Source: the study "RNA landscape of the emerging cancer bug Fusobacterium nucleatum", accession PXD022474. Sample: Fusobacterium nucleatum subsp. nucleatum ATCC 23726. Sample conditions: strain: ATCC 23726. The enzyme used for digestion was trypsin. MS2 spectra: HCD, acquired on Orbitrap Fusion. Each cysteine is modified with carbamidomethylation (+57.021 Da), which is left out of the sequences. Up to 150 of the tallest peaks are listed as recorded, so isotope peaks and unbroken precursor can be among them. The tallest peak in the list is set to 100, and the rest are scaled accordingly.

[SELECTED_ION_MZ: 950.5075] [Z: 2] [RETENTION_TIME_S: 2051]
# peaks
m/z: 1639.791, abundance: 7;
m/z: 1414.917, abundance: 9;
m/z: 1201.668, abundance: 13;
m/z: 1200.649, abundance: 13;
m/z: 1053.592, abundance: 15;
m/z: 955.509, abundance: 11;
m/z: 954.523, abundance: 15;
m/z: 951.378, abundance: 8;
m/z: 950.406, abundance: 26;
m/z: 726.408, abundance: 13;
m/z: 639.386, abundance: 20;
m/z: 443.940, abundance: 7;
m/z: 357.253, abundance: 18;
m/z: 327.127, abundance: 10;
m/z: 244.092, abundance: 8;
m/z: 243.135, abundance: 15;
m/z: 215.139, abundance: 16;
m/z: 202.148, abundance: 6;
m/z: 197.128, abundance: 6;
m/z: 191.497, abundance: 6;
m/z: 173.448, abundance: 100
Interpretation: LEDGATLFVLDSPGGAPIK - 90%
Mods: none | Formula: C86H138N20O28 | Theoretical neutral mass: 1898.9989 Da | Error: +0.8 ppm | Backbone bonds with an ion: 7 of 18 | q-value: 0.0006 | Taxon: Fusobacterium nucleatum | Observed mass: 1899.000 Da
What each peak is: 639.386 y7; 357.253 y3; 215.139 a2; 243.135 b2; 1053.592 y11; 954.523 y10; 1200.649 y12; 726.408 y8; 244.092 DGA internal